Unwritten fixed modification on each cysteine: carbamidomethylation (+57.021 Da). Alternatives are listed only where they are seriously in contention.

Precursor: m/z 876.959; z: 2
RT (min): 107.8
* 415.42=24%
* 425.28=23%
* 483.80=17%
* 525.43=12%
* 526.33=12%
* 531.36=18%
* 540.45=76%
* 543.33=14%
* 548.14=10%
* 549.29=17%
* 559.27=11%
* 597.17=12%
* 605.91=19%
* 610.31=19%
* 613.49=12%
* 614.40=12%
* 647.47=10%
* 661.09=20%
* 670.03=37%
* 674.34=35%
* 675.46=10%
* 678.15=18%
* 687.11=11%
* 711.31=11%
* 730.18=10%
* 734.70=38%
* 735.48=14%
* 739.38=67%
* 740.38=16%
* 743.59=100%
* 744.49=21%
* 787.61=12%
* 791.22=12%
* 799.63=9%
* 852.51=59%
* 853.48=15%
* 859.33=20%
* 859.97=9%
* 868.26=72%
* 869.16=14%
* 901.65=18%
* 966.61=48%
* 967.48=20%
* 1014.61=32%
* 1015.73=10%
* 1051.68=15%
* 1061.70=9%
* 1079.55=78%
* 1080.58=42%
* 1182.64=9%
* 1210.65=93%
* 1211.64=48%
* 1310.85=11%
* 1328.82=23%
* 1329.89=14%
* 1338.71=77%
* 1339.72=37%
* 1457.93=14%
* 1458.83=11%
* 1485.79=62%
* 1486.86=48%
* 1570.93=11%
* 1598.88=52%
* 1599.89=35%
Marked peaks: y3 at 415.42 | y4 at 543.33 | y5 at 674.34 | y6 at 787.61 | y7 at 901.65 | y8 at 1014.61 | y11 at 1328.82 | y12 at 1457.93 | b3 at 425.28 | b5 at 610.31 | b6 at 739.38 | b7 at 852.51 | b8 at 966.61 | b8++ at 483.80 | b9 at 1079.55 | b9++ at 540.45 | b10 at 1210.65 | b10++ at 605.91 | b11 at 1338.71 | b11++ at 670.03 | b12 at 1485.79 | b12++ at 743.59 | b13 at 1598.88 | y4-H2O at 525.43 | y4-NH3 at 526.33 | b9-H2O at 1061.70 | a6 at 711.31 | a10 at 1182.64 | p-H2O++ at 868.26 | y5 iso1 at 675.46 | b6 iso1 at 740.38 | b7 iso1 at 853.48 | b8 iso1 at 967.48 | y8 iso1 at 1015.73 | b9 iso1 at 1080.58 | b10 iso1 at 1211.64 | y11 iso1 at 1329.89 | b11 iso1 at 1339.72 | y12 iso1 at 1458.83 | b12 iso1 at 1486.86 | b13 iso1 at 1599.89
Best candidate: R[+10.0083]EEGQEINLMQFIK[+8.0142]
Match confidence: 0.99
Other candidates: none
Modifications: a heavy SILAC label on R1 and a heavy SILAC label on K14; Formula: C63[13C]12H123N15[15N]6O24S; Theoretical neutral mass: 1751.8995 Da; Share of listed intensity explained: 81%; Backbone bonds with an ion: 11 of 13; Observed mass: 1751.903 Da

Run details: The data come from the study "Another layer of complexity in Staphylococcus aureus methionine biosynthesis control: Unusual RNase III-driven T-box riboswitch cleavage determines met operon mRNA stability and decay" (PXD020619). Species of origin: Staphylococcus aureus subsp. aureus str. Newman. The sample was digested using trypsin. Frag. method: CID. MS2 resolution: low (0.5 m/z tolerance).